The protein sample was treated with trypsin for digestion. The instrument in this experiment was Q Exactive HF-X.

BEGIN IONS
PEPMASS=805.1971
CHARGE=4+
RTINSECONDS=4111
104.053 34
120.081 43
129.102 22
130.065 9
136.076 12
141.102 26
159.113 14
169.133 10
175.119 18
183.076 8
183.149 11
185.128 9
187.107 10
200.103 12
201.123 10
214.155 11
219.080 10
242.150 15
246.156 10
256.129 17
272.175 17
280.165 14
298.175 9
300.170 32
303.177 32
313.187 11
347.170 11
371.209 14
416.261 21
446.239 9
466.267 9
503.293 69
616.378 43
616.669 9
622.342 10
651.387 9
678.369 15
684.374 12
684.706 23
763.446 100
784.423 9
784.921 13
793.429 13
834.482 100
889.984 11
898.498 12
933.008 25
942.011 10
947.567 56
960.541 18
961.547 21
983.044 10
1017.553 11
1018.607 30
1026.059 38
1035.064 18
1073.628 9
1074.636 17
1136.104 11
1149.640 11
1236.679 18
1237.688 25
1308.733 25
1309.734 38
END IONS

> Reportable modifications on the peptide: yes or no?
No reportable modification.

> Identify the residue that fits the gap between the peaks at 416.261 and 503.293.
The two peaks differ by 87.032; this matches serine (S), residue mass 87.032.

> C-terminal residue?
Arginine, symbol R.

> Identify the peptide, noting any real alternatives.
QLALKNPNKNVMFSPLSVSMALAFLSLGAR
Conf.: almost certain

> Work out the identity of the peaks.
{"104.053": "Imm-M", "120.081": "Imm-F", "159.113": "internal SV-CO", "175.119": "y1", "185.128": "internal LA", "187.107": "internal SV", "201.123": "internal LS", "214.155": "a2", "219.080": "internal SM", "242.150": "b2", "246.156": "y2", "280.165": "internal SPL-H2O", "298.175": "internal SPL", "303.177": "y3", "313.187": "b3", "416.261": "y4", "503.293": "y5", "616.378": "y6", "651.387": "b6-NH3", "763.446": "y7", "784.423": "b14-H2O^2+", "784.921": "b14-NH3^2+", "793.429": "b14^2+", "834.482": "y8", "889.984": "b16-NH3^2+", "898.498": "b16^2+", "933.008": "b17-H2O^2+", "942.011": "b17^2+", "947.567": "y9", "983.044": "b18-NH3^2+", "1018.607": "y10", "1026.059": "b19-H2O^2+", "1035.064": "b19^2+", "1136.104": "b21^2+", "1149.640": "y11", "1236.679": "y12", "1237.688": "y12 iso1"}

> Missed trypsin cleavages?
The chain stayed uncut after K5 and K9, which makes 2.

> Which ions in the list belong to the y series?
y1, y2, y3, y4, y5, y6, y7, y8, y9, y10, y11 and y12.

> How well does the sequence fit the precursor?
The m/z calculates to 805.1952, so the error is +2.4 ppm.